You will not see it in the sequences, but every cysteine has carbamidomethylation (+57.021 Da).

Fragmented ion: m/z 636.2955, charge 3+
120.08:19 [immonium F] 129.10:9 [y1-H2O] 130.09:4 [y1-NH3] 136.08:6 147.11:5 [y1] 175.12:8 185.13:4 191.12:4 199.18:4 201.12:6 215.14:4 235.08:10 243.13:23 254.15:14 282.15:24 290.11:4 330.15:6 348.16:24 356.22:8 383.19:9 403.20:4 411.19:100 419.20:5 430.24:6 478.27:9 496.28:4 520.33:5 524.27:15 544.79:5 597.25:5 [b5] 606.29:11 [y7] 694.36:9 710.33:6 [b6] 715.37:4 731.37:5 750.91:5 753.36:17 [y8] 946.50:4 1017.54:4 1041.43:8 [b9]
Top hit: VHAECITDDIFGNSSGGK (confidence 0.90)
PTMs: only the fixed ones; Calculated mass: 1905.8527 Da; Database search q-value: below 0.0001; Residues the ladder does not order: V1-C5, T7-D9, G12-G17

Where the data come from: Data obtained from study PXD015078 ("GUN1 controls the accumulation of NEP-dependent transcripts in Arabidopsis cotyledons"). Origin (species): Arabidopsis thaliana. Digestion enzyme: trypsin. The data come from Q Exactive.